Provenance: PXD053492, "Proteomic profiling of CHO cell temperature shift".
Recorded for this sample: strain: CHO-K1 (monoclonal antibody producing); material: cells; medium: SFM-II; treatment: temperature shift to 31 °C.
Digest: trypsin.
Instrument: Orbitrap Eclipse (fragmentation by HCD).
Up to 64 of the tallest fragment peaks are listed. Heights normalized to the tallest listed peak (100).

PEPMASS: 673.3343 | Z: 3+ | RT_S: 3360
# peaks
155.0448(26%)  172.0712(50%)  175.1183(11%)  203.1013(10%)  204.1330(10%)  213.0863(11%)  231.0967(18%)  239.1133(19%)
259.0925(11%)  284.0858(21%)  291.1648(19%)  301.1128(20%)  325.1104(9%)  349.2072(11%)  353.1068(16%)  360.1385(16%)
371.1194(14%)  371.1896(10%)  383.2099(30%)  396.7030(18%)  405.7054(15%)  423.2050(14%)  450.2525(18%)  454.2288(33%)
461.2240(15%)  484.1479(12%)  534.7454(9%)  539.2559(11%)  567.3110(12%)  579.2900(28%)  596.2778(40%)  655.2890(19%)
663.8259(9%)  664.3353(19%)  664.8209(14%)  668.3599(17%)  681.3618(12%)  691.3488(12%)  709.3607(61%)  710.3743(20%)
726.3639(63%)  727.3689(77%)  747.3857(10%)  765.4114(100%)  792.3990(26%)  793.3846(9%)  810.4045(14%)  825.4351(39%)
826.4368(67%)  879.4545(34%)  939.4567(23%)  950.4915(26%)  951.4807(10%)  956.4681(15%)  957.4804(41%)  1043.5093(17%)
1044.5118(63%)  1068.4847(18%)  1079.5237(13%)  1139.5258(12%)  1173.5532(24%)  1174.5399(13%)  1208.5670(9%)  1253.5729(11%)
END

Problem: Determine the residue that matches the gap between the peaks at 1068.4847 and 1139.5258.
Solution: Observed difference: 71.0411. Matching residue: alanine (A). Residue mass: 71.0371.

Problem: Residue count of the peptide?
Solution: Residue count: 19.

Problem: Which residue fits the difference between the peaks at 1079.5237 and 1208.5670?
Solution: The gap comes to 129.0433. The residue that fits is glutamate (E), residue mass 129.0426.

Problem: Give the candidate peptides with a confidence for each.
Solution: THSVNGITEEANPTIYSGK
Match confidence: very likely, 90%

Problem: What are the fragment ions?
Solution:
765.4114,y(7)
709.3607,b(7)
596.2778,b(6)
879.4545,y(8)
454.2288,y(4)
383.2099,y(7)²⁺
950.4915,y(9)
792.3990,b(8)-H2O
939.4567,b(9)
239.1133,b(2)
291.1648,y(3)
1068.4847,b(10)
231.0967,int(TE)
396.7030,b(8)-H2O²⁺
668.3599,y(6)
360.1385,int(TEE)
405.7054,b(8)²⁺
461.2240,b(9)-H2O²⁺
810.4045,b(8)
1079.5237,y(10)
1139.5258,b(11)
681.3618,a(7)
567.3110,y(5)
691.3488,b(7)-H2O
259.0925,int(EE)
213.0863,int(TE-H2O)
1253.5729,b(12)
539.2559,b(5)
203.1013,int(TE-CO)
204.1330,y(2)
793.3846,b(8)-NH3
534.7454,b(10)²⁺
1208.5670,y(11)
Probably mixed in: GNESMVFETTTK [z=2] - b(2) 172.0712, b(3) 301.1128, y(3) 349.2072, y(4) 450.2525, y(6) 726.3639, y(7) 825.4351, y(8) 956.4681, y(9) 1043.5093